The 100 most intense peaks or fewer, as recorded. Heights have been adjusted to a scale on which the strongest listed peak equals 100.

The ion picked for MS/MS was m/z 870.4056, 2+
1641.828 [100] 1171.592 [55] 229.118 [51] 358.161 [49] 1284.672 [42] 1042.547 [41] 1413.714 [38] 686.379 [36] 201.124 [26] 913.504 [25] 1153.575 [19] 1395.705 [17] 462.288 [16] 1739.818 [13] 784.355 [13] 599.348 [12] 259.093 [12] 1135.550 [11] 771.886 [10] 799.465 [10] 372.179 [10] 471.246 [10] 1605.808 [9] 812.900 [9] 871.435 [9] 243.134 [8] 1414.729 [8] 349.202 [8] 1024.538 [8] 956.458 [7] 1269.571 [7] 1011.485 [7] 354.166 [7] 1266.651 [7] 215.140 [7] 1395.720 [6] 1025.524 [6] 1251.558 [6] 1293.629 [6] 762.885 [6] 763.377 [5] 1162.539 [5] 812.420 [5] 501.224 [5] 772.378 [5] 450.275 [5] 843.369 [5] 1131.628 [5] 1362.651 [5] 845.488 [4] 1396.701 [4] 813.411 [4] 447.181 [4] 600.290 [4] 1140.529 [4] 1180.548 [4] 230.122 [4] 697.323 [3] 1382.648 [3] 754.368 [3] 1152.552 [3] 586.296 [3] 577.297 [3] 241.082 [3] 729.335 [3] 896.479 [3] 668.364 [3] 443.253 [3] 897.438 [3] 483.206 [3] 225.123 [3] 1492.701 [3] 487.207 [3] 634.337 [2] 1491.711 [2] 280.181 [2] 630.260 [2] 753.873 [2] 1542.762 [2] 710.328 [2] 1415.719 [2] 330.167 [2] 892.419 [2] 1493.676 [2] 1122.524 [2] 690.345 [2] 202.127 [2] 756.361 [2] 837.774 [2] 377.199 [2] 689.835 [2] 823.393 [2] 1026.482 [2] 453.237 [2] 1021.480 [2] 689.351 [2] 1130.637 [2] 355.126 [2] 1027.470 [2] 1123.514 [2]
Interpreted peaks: {"201.124": "a2", "202.127": "a2 isotope", "215.140": "internal EL-CO", "225.123": "internal EL-H2O", "229.118": "b2", "230.122": "b2 isotope", "241.082": "internal EE-H2O", "243.134": "internal EL", "259.093": "internal EE", "280.181": "y2", "330.167": "a3", "349.202": "y3-H3PO4", "354.166": "internal EEL-H2O", "358.161": "b3", "372.179": "internal EEL", "443.253": "a4", "447.181": "y3", "453.237": "b4-H2O", "462.288": "y4-H3PO4", "471.246": "b4", "586.296": "y10-H3PO4 2+", "599.348": "y5-H3PO4", "600.290": "b5", "686.379": "y6-H3PO4", "697.323": "y5", "729.335": "b6", "756.361": "y12 2+", "771.886": "y13-H3PO4 2+", "784.355": "y6", "799.465": "y7-H3PO4", "843.369": "b7", "897.438": "y7", "913.504": "y8-H3PO4", "956.458": "b8", "1011.485": "y8", "1042.547": "y9-H3PO4", "1122.524": "y9-H2O", "1123.514": "y9-NH3", "1140.529": "y9", "1152.552": "a10", "1162.539": "b10-H2O", "1171.592": "y10-H3PO4", "1180.548": "b10", "1251.558": "y10-H2O", "1269.571": "y10", "1284.672": "y11-H3PO4", "1293.629": "b11", "1362.651": "b12-H3PO4", "1382.648": "y11", "1413.714": "y12-H3PO4", "1414.729": "y12-H3PO4 isotope", "1491.711": "b13-H3PO4", "1493.676": "y12-H2O", "1542.762": "y13-H3PO4"}
Rank 1: VEELEENISHLS[+79.9663]EK[+4.0251]
Estimated confidence: very high
Mods: phosphorylation on S12 and a SILAC label on K14
Molecular formula: C70H111[2H]4N18O31P
Calculated monoisotopic mass: 1738.7964 Da
Precursor error: +0.1 ppm
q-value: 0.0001
Species: Homo sapiens
Neutral mass: 1738.797 Da

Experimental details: Taxon: Homo sapiens. The digest was prepared with trypsin. What were the spectra measured on? Q Exactive HF-X. Peaks come from MaxQuant's processed lists, in which most multiply charged fragments are given as 1+.